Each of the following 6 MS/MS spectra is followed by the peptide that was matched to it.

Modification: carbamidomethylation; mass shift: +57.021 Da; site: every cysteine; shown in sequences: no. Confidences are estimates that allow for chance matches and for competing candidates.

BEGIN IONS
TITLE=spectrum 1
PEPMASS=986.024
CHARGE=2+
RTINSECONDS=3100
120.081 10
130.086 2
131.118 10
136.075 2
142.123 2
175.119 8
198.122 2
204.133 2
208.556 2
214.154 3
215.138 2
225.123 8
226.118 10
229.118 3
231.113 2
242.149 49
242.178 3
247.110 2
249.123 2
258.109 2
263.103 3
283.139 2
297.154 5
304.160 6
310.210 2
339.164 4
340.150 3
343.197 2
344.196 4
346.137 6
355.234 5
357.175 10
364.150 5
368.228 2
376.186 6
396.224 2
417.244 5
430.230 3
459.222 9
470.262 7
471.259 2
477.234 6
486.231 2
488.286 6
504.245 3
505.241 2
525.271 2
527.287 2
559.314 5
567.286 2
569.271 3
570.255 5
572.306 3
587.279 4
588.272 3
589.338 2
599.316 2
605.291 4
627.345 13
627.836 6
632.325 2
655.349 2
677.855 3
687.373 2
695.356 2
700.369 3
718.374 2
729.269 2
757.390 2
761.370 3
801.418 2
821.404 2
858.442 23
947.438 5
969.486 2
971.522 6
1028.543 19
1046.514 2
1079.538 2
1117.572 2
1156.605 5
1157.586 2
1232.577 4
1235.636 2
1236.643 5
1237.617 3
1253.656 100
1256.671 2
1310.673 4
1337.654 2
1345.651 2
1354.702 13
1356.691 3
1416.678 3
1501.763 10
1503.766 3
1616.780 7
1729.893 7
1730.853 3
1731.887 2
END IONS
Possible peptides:
* IQLDFTPQGLGNQAAIER (prob. 99%)
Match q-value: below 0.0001; Residues whose order the peaks leave open: I1-Q2
Peak identities: imm F 120.081 | y1 175.119 | int(PQ-CO) 198.122 | a2 214.154 | b2-NH3 225.123 | int(PQ) 226.118 | int(LD) 229.118 | int(FT-H2O) 231.113 | b2 242.149 | int(FT) 249.123 | int(DF) 263.103 | int(PQG) 283.139 | y2 304.160 | int(DFT-H2O) 346.137 | b3 355.234 | int(QLD) 357.175 | int(DFT) 364.150 | int(LDF) 376.186 | int(PQGL) 396.224 | y3 417.244 | b4 470.262 | y4-NH3 471.259 | int(LDFT) 477.234 | y4 488.286 | int(QLDF) 504.245 | y5 559.314 | int(PQGLGN) 567.286 | b5-H2O 599.316 | y13++ 677.855 | y6 687.373 | b6-H2O 700.369 | b6 718.374 | y7 801.418 | y8 858.442 | y9 971.522 | y10 1028.543 | y11 1156.605 | y12-H2O 1235.636 | y12-NH3 1236.643 | y12 1253.656 | y13 1354.702 | y14 1501.763 | y15 1616.780 | y16 1729.893

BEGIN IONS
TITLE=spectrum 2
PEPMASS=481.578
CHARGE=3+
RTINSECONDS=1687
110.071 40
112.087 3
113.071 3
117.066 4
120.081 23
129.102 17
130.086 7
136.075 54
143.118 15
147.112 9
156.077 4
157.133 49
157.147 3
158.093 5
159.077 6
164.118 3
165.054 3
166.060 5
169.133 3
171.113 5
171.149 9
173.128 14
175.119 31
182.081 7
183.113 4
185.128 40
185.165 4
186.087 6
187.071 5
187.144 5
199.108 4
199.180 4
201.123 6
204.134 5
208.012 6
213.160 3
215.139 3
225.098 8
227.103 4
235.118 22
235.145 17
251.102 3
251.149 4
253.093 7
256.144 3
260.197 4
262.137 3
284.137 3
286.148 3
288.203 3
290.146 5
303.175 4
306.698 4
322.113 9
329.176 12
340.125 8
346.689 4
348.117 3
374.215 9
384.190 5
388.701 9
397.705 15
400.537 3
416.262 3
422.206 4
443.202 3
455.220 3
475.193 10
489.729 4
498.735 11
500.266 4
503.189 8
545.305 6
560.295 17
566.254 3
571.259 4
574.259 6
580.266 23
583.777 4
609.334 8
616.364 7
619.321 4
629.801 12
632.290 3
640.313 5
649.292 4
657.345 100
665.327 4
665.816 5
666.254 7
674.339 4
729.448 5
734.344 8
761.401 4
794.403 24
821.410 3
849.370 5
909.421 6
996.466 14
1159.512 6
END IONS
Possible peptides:
* LAVYSDHPWAQR (prob. 99%)
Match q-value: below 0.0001; Residues whose order the peaks leave open: none
Peak identities: imm H 110.071 | imm R-NH3 112.087 | imm Y 136.075 | int(AV-CO) 143.118 | a2 157.133 | y1-NH3 158.093 | int(AV) 171.113 | y1 175.119 | b2 185.128 | int(DH-CO) 225.098 | int(HP) 235.118 | int(YS) 251.102 | int(DH) 253.093 | int(PW-CO) 256.144 | int(PW) 284.137 | y2-NH3 286.148 | y2 303.175 | int(SDH-H2O) 322.113 | y5++ 329.176 | int(SDH) 340.125 | y3 374.215 | y6++ 397.705 | y7++ 455.220 | y8-H2O++ 489.729 | y8++ 498.735 | int(YSDH) 503.189 | y4 560.295 | y9-H2O++ 571.259 | y9++ 580.266 | y10++ 629.801 | y5-NH3 640.313 | y5 657.345 | y11++ 665.327 | y6 794.403 | y7 909.421 | y8 996.466

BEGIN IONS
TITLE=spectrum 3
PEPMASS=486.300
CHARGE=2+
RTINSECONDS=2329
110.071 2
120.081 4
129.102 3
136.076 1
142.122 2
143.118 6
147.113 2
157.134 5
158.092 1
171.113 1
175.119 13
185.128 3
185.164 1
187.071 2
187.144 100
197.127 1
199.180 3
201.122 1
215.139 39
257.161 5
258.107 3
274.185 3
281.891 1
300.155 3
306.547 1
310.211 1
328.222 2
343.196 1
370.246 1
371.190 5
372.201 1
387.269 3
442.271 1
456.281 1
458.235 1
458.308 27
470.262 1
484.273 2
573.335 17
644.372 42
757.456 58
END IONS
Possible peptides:
* TLIADAIVR (prob. 99%)
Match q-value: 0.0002; Residues whose order the peaks leave open: T1-L2
Peak identities: int(IA-CO) 157.134 | y1-NH3 158.092 | y1 175.119 | int(IA) 185.128 | int(AD) 187.071 | a2 187.144 | b2-H2O 197.127 | b2 215.139 | y2-NH3 257.161 | int(ADA) 258.107 | y2 274.185 | int(IAD) 300.155 | b3-H2O 310.211 | b3 328.222 | y3-NH3 370.246 | int(IADA) 371.190 | y3 387.269 | y4 458.308 | y5 573.335 | y6 644.372 | y7 757.456

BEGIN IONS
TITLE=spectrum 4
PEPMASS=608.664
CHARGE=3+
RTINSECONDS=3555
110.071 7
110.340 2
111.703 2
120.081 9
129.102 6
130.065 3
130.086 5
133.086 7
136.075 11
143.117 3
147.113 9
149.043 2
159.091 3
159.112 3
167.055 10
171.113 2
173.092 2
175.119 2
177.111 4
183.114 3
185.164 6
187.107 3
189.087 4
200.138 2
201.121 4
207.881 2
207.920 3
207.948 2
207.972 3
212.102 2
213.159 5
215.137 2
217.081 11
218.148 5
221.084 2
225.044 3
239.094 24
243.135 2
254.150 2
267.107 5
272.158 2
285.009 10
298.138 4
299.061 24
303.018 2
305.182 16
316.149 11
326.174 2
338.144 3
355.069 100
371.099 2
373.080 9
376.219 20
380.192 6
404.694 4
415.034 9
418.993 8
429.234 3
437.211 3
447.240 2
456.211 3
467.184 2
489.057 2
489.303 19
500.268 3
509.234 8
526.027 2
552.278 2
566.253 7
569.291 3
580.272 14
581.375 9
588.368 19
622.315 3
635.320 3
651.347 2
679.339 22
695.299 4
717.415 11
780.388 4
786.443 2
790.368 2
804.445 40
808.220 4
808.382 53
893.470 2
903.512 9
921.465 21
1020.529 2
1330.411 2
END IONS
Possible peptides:
* IEHEAVEIVSEVLASAK (prob. 99%)
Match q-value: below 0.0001; Residues whose order the peaks leave open: I1-E2
Peak identities: imm H 110.071 | y1-H2O 129.102 | y1-NH3 130.086 | int(AV-CO) 143.117 | y1 147.113 | int(VS-CO) 159.112 | int(AV) 171.113 | int(IV-CO) 185.164 | int(VS) 187.107 | int(SE-CO) 189.087 | y2-H2O 200.138 | y2-NH3 201.121 | int(IV) 213.159 | a2 215.137 | int(SE) 217.081 | y2 218.148 | b2 243.135 | int(LAS-H2O) 254.150 | int(EH) 267.107 | int(LAS) 272.158 | int(VSE-H2O) 298.138 | y3 305.182 | int(VSE) 316.149 | int(HEA) 338.144 | y4 376.219 | b3 380.192 | b7++ 404.694 | int(EIVS) 429.234 | int(HEAV) 437.211 | int(EHEA) 467.184 | y5 489.303 | b4 509.234 | a5 552.278 | b5 580.272 | y6 588.368 | a6 651.347 | b6 679.339 | y7 717.415 | a7 780.388 | y8-H2O 786.443 | b7-H2O 790.368 | y8 804.445 | b7 808.382 | a8 893.470 | y9 903.512 | b8 921.465 | b9 1020.529

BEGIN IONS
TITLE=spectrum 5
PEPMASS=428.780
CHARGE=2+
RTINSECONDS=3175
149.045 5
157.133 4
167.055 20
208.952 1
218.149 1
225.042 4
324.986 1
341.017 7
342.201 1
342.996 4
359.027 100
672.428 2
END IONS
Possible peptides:
* ALLDLLAK (prob. 85%)
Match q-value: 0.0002; Residues whose order the peaks leave open: A1-L2, L3-L6, A7-K8
Peak identities: a2 157.133 | y2 218.149 | y6 672.428

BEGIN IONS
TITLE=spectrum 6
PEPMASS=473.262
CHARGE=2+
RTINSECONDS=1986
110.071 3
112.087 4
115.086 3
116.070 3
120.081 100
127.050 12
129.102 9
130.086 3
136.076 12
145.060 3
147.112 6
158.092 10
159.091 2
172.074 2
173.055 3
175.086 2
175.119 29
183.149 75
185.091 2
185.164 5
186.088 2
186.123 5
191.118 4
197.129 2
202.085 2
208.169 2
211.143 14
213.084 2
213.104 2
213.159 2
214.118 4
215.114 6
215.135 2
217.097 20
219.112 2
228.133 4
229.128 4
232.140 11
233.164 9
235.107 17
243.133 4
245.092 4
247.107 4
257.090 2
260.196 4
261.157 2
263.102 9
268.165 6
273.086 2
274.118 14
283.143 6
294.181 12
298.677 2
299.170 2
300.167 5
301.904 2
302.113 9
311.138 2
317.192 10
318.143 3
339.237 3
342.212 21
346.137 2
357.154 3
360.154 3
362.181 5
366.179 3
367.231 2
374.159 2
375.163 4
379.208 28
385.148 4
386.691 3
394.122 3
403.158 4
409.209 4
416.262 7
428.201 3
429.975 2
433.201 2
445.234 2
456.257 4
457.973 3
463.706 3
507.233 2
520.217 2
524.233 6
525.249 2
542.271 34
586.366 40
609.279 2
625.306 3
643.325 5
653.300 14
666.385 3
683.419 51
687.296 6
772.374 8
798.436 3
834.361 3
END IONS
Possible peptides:
* FDPIGVAAR (prob. 99%)
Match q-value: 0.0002; Residues whose order the peaks leave open: F1-D2, I4-G5
Peak identities: imm R-NH3 112.087 | imm F 120.081 | y1-NH3 158.092 | y1 175.119 | int(GVA) 228.133 | y2-NH3 229.128 | a2 235.107 | b2-H2O 245.092 | b2 263.102 | int(PIG) 268.165 | int(GVAA) 299.170 | y3-NH3 300.167 | y3 317.192 | y7++ 342.212 | b3 360.154 | int(PIGV) 367.231 | y4 416.262 | y5-NH3 456.257 | y6 586.366 | y7-NH3 666.385 | y7 683.419

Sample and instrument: Digestion enzyme: trypsin. Fragment spectra were generated by HCD and measured on Q Exactive.